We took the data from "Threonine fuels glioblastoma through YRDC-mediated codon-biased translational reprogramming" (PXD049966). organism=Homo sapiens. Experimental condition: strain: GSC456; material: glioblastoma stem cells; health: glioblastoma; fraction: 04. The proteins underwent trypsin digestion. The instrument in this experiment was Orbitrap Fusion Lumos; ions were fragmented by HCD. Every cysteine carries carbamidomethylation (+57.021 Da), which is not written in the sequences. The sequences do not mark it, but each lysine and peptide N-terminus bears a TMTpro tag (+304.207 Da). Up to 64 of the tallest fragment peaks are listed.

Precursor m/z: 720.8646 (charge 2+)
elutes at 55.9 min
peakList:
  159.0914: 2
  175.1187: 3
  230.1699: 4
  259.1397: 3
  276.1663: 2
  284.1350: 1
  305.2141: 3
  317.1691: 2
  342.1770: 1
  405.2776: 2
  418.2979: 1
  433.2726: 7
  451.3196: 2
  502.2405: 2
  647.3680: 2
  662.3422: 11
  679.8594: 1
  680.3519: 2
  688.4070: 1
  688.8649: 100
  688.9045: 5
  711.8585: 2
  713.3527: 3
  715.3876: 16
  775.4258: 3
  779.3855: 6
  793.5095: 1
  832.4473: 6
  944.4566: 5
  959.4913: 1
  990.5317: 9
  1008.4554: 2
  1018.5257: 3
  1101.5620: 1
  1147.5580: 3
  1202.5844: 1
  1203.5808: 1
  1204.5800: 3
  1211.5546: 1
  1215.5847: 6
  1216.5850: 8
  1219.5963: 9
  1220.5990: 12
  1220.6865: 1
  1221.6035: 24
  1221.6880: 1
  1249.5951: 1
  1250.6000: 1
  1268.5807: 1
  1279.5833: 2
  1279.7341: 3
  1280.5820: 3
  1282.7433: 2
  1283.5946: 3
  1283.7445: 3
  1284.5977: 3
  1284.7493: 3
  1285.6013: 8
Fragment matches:
688.8649 p-64^2
715.3876 y6-64
662.3422 b4
990.5317 a7
433.2726 b1
832.4473 b6
779.3855 y6
944.4566 y9-64
259.1397 y2-17
1147.5580 b8-18
175.1187 y1
1018.5257 b7
305.2141 intact tag
775.4258 b5
159.0914 Imm-W
711.8585 p-18^2
1008.4554 y9
405.2776 a1
276.1663 y2
1101.5620 b8-64
Call: QGGDLGWM[+15.9949]TR
Confidence in the match: 99%
Lower-ranked matches: nothing close
PTMs: oxidation on M8
Molecular formula: C55[13C]7H98N16[15N]2O19S
Theoretical neutral mass: 1439.7152 Da
Precursor error: -0.4 ppm
Backbone bonds with an ion: 7 of 9
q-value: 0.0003
Source protein: Peptidyl-prolyl cis-trans isomerase NIMA-interacting 4 (PIN4, Q9Y237)
Protein positions: 78-87
Measured neutral mass: 1439.715 Da
Stretches of unproven order: G2-D4